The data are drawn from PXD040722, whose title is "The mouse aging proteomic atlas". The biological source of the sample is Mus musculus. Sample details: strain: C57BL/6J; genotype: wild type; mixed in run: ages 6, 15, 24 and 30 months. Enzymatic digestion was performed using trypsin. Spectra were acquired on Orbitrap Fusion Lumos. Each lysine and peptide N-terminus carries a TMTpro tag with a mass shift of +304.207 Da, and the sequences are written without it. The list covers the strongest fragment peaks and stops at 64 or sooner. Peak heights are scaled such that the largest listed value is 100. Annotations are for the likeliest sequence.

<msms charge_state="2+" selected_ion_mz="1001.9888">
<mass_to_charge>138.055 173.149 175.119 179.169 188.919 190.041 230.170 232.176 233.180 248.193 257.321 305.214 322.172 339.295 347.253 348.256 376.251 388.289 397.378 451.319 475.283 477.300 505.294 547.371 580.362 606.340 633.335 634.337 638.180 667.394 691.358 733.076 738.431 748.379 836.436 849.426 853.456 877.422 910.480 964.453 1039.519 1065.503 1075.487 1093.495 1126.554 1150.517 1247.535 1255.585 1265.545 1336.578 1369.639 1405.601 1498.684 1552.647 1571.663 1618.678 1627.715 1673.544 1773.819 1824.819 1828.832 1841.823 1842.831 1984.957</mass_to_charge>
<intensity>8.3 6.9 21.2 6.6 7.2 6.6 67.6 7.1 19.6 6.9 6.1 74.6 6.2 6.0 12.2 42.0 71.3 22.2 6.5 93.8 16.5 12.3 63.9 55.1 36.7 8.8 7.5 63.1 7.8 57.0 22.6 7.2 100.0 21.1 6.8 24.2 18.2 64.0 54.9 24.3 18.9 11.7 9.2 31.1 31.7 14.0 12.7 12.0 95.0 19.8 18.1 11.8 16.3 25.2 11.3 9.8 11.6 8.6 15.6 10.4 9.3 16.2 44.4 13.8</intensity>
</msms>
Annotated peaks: 451.319 [y1] | 580.362 [y2] | 667.394 [y3] | 738.431 [y4] | 853.456 [y5] | 910.480 [y6] | 1039.519 [y7] | 1126.554 [y8] | 1255.585 [y9] | 1369.639 [y11] | 1498.684 [y12] | 1627.715 [y13] | 376.251 [b1] | 505.294 [b2] | 634.337 [b3] | 691.358 [b4] | 748.379 [b5] | 877.422 [b6] | 964.453 [b7] | 1093.495 [b8] | 1150.517 [b9] | 1265.545 [b10] | 1336.578 [b11] | 1552.647 [b13] | 836.436 [y5-NH3] | 1075.487 [b8-H2O] | 1247.535 [b10-H2O] | 1405.601 [b12-H2O] | 348.256 [a1] | 477.300 [a2] | 606.340 [a3] | 849.426 [a6] | 1065.503 [a8] | 305.214 [intact tag]
Best hit: AEEGGESEGDASEK (0.99)
PTMs: only the fixed ones | Chemical formula: C69[13C]14H133N17[15N]4O35 | Calculated mass: 2001.9624 Da | Explained intensity: 73% | Species: Mus musculus | Measured neutral mass: 2001.963 Da | Residues the ladder does not order: none